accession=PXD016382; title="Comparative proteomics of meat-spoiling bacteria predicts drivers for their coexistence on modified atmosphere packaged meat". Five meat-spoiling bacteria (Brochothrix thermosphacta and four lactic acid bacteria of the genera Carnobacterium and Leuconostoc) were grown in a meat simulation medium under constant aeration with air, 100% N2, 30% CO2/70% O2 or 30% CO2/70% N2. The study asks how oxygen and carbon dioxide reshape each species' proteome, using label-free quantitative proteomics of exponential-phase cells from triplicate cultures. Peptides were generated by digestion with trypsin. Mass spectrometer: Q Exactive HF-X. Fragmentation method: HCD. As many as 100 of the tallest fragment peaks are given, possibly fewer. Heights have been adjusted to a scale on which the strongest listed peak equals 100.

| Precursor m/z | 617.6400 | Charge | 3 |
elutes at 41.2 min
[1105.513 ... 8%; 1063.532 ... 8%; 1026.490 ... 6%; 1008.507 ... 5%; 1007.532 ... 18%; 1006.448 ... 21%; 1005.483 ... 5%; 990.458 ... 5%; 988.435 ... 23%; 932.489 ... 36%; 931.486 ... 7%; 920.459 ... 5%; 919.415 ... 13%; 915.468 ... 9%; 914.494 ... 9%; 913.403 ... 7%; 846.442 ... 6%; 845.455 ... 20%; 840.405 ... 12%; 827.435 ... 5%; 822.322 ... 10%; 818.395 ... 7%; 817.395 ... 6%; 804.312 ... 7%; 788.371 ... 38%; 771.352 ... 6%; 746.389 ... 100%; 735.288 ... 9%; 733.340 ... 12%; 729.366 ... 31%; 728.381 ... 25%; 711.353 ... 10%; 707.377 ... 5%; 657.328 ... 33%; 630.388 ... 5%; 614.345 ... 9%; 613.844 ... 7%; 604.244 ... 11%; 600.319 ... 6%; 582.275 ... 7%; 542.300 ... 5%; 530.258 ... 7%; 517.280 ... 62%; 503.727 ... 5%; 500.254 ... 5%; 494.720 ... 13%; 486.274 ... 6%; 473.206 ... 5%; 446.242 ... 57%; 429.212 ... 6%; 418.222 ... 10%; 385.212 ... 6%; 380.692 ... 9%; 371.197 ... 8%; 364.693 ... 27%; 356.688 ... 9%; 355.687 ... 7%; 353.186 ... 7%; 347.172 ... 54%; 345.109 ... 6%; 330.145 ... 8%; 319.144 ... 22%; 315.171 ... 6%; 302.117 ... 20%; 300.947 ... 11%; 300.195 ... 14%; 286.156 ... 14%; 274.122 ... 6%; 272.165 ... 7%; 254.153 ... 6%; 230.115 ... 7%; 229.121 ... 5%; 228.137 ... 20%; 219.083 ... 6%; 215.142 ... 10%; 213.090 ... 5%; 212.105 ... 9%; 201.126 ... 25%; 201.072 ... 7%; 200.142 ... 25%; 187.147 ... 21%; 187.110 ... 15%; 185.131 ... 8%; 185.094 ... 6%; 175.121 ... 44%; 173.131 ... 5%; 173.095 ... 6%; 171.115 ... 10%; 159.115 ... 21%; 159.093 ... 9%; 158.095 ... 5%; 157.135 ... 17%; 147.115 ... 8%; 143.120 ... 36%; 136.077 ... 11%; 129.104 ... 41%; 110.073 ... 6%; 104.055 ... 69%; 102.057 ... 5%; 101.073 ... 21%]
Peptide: ALKDNDMMSVQTAVGDR (prob. 99%)
Formula: C74H127N23O28S2 | Calculated mass: 1849.8662 Da | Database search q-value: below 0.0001 | From protein: Phosphoglucosamine mutase (glmM, A0A9Q3T0D0) | Position in protein: 300-316 | Precursor neutral mass: 1849.898 Da
Annotated peaks:
ion	m/z
y7	746.389
imm. M	104.055
y5	517.280
y4	446.242
y3	347.172
y1	175.121
b7	788.371
int. AV-28	143.120
y9	932.489
b6	657.328
y7-17	729.366
y7-18^2+	364.693
int. VQ-28	200.142
y7-18	728.381
b9-18	988.435
b9	1006.448
imm. Q	101.073
int. SV-28	159.115
int. VQ	228.137
y8	845.455
a2	157.135
int. SV	187.110
b9-18^2+	494.720
b8	919.415
int. AV	171.115
int. QT-18	212.105
y9-17	915.468
b10	1105.513
y10	1063.532
b2	185.131
y3-17	330.145
int. MS-18	201.072
int. QT	230.115
int. TAV	272.165
y4-17	429.212
int. TAV-18	254.153
int. MS	219.083
y6-18	600.319
b7-17	771.352
int. SVQ	315.171
int. TA	173.095
int. DND	345.109
int. KDND	473.206
y5-17	500.254
y1-17	158.095
b9^2+	503.727
b5	542.300